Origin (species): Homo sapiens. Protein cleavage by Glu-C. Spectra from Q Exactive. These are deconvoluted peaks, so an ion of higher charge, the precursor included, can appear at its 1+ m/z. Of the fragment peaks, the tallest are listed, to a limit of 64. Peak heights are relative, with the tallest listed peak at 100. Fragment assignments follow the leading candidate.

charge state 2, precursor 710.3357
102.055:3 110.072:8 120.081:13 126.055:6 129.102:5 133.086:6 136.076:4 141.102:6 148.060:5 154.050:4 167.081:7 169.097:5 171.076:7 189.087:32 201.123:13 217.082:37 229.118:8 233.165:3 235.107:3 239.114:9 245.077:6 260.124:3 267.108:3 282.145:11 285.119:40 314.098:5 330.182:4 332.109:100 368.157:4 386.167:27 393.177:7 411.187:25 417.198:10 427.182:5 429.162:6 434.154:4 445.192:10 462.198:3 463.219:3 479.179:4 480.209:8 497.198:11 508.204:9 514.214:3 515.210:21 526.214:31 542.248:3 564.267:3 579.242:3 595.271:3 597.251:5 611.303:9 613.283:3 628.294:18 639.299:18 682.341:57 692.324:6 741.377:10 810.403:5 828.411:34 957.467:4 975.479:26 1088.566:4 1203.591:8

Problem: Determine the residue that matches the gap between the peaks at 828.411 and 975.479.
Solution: The step is 147.068; phenylalanine (F) has residue mass 147.068 and matches it.

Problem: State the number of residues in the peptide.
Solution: Number of residues: 12.

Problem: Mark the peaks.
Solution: imm E = 102.055; imm H = 110.072; imm F = 120.081; y1 = 148.060; a2 = 189.087; internal SL = 201.123; b2 = 217.082; internal DL = 229.118; internal FS = 235.107; internal TH = 239.114; internal ED = 245.077; y2-H2O = 267.108; y2 = 285.119; b3-H2O = 314.098; b3 = 332.109; y3-H2O = 368.157; y3 = 386.167; a4 = 417.198; b4-H2O = 427.182; b4 = 445.192; internal DLFS = 463.219; y4-H2O = 497.198; y4 = 515.210; y5 = 628.294; y6 = 741.377; y7-H2O = 810.403; y7 = 828.411; y8-H2O = 957.467; y8 = 975.479; y9 = 1088.566; y10 = 1203.591

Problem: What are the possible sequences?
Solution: SEDLFSLIETHE
Match confidence: 99%